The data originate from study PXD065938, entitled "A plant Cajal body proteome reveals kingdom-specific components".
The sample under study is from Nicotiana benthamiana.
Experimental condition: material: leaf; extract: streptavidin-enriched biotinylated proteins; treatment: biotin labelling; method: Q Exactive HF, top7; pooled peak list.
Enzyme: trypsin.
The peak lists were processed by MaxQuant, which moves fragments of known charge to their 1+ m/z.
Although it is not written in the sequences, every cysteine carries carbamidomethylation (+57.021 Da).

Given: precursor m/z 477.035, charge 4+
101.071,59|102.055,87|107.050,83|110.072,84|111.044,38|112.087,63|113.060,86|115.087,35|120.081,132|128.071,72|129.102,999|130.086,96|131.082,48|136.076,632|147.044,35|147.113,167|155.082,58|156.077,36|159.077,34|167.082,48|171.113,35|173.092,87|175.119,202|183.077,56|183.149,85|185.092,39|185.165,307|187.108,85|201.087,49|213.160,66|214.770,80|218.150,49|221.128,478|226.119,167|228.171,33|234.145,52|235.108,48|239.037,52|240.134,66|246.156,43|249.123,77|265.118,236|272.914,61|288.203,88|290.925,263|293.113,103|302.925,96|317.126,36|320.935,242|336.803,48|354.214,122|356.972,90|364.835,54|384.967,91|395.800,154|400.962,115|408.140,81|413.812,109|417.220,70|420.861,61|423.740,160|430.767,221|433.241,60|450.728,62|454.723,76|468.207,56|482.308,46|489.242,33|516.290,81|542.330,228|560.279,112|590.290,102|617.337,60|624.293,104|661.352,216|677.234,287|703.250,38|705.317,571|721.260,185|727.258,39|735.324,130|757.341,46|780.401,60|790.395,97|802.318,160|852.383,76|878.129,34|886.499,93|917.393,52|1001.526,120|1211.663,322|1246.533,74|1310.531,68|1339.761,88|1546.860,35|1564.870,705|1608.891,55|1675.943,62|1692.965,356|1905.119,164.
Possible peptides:
#1 IVKPQKPIDSEKPQVAK [99%]
Mods: none; Formula: C86H149N23O25; Explained intensity: 33%; Cleavages seen: 9 of 16; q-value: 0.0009; Residues the ladder does not order: I1-V2, P4-Q5, P7-I8, S10-K12, P13-V15
Peak annotations: 147.113 [y1], 218.150 [y2], 542.330 [y5], 886.499 [y8], 1001.526 [y9], 1211.663 [y11], 1339.761 [y12], 1564.870 [y14], 1692.965 [y15], 213.160 [b2], 129.102 [y1-H2O], 130.086 [y1-NH3], 1546.860 [y14-H2O], 1675.943 [y15-NH3], 185.165 [a2], 1905.119 [parent], 354.214 [KPQ internal], 482.308 [KPQK internal], 101.071 [Q immonium], 102.055 [E immonium]